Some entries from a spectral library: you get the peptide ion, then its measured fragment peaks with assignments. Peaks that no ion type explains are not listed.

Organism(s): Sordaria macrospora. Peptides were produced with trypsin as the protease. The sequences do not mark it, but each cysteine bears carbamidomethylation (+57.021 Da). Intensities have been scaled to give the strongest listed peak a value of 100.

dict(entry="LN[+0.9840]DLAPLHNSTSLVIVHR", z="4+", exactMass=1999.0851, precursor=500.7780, peaks=[
    (157.133,4,"internal LA-CO"),
    (175.119,26,"y1"),
    (185.128,4,"internal LA"),
    (201.123,8,"a2"),
    (203.066,7,"internal N[+0.9840]D-CO"),
    (206.127,4,"y3 2+"),
    (229.118,9,"b2"),
    (231.061,18,"internal N[+0.9840]D"),
    (295.151,4,"y2-NH3"),
    (312.174,20,"y2"),
    (316.148,9,"a3"),
    (344.144,24,"b3"),
    (348.203,5,"internal PLH"),
    (411.246,56,"y3"),
    (415.182,11,"internal N[+0.9840]DLA"),
    (524.329,100,"y4"),
    (623.401,45,"y5"),
    (623.806,7,"b12-H2O 2+"),
    (728.407,5,"y13-NH3 2+"),
    (736.485,9,"y6"),
    (736.922,26,"y13 2+"),
    (823.514,15,"y7"),
    (924.567,8,"y8"),
    (1011.598,16,"y9"),
    (1125.642,18,"y10"),
    (1246.601,9,"b12-H2O"),
    (1262.695,39,"y11"),
    (1264.614,8,"b12"),
    (1472.830,7,"y13"),
    (1543.873,24,"y14")
])
Estimated probability: 0.98

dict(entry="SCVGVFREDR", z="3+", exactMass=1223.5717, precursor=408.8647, peaks=[
    (112.087,4,"R-NH3 immonium"),
    (120.081,4,"F immonium"),
    (129.102,7,"internal VG-CO"),
    (133.043,2,"C(cam) immonium"),
    (157.097,3,"internal VG"),
    (175.119,20,"y1"),
    (220.075,7,"a2"),
    (248.070,18,"b2"),
    (290.146,12,"y2"),
    (361.680,3,"y5 2+"),
    (411.217,1,"y6 2+"),
    (419.189,3,"y3"),
    (480.749,4,"y8-NH3 2+"),
    (558.262,3,"y4-NH3"),
    (560.764,2,"y9-NH3 2+"),
    (569.277,13,"y9 2+"),
    (705.328,12,"y5-NH3"),
    (861.422,10,"y7-NH3"),
    (878.447,73,"y7"),
    (977.514,100,"y8")
])
Estimated probability: 0.99

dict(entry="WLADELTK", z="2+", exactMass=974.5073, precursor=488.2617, peaks=[
    (74.061,4,"T immonium"),
    (84.081,8,"K-NH3 immonium"),
    (86.097,21,"L/I immonium"),
    (102.055,3,"E immonium"),
    (129.102,16,"y1-H2O"),
    (130.086,9,"y1-NH3"),
    (147.113,24,"y1"),
    (159.092,100,"W immonium"),
    (187.071,4,"internal AD"),
    (197.129,20,"internal LT-H2O"),
    (215.139,3,"internal LT"),
    (217.081,10,"internal DE-CO"),
    (230.150,6,"y2-H2O"),
    (245.077,4,"internal DE"),
    (248.160,35,"y2"),
    (272.175,76,"a2"),
    (300.171,12,"b2"),
    (316.115,15,"internal ADE"),
    (358.161,6,"internal DEL"),
    (361.243,11,"y3"),
    (429.198,13,"internal LADE"),
    (472.276,5,"y4-H2O"),
    (490.290,18,"y4"),
    (605.314,23,"y5"),
    (658.342,3,"y6-H2O"),
    (676.351,91,"y6"),
    (789.436,45,"y7")
])
Estimated probability: 0.99